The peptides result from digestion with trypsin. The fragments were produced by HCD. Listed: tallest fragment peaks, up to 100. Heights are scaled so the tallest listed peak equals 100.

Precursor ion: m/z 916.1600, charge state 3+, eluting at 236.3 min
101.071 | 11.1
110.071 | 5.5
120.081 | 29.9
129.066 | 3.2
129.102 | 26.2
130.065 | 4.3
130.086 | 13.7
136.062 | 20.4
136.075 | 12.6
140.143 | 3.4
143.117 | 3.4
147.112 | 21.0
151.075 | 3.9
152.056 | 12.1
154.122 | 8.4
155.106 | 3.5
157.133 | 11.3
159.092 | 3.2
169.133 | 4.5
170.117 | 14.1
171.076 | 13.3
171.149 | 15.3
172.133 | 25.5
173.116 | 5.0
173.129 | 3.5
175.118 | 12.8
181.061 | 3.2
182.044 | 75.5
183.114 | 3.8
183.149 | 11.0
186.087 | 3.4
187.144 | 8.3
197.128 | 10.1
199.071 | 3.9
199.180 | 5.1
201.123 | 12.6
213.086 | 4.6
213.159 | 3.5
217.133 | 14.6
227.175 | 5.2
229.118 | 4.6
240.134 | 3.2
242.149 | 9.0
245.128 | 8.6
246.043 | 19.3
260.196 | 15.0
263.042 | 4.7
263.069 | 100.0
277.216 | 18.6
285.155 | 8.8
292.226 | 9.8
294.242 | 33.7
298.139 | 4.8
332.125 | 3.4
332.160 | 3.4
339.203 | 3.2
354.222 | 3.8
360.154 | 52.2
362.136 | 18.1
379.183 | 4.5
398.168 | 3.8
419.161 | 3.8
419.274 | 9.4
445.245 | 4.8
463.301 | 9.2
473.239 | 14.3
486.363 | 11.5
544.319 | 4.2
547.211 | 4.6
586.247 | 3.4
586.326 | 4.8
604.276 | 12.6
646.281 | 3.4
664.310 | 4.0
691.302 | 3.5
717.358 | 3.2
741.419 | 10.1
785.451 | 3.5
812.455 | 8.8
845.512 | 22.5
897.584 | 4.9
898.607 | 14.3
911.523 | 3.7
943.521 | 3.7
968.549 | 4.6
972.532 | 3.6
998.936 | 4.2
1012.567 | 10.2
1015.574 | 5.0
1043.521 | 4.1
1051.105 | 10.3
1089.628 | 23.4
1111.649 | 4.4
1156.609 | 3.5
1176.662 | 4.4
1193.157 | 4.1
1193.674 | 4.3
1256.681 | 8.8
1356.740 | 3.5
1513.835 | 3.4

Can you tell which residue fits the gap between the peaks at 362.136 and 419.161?
The spacing comes out at 57.025. That corresponds to glycine (G), residue mass 57.021.

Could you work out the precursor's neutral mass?
It is 2745.458 Da, since (m/z − 1.00728) × 3 gives that value.

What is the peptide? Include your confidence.
DM(ox)VGQVAITRIEQLSPFPFDLLLK (prob. 0.90)

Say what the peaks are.
Imm-Q	101.071
Imm-F	120.081
y1-H2O+	129.102
y1-NH3+	130.086
y1+	147.112
y3++	187.144
b2-CH4SO+	199.071
y2+	260.196
b2+	263.069
VGQ internal	285.155
b3-CH4SO+	298.139
SPF internal	332.160
PFD internal	360.154
b3+	362.136
b4+	419.161
LSPF internal	445.245
PFDL internal	473.239
y4+	486.363
b5+	547.211
PFPFD internal	604.276
b6+	646.281
PFPFDL internal	717.358
y7+	845.512
y17++	1015.574
y18++	1051.105
y9+	1089.628
y10+	1176.662

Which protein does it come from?
2-oxoglutarate dehydrogenase complex component E1 (OGDH, Q02218), residues 920 to 943.

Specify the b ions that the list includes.
b2, b3, b4, b5 and b6.

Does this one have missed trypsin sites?
The missed-cleavage count is 1, with no cut after R10.

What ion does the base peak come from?
Assignment for m/z 263.069: b2+, i.e. the first 2 residues (DM), charge 1+.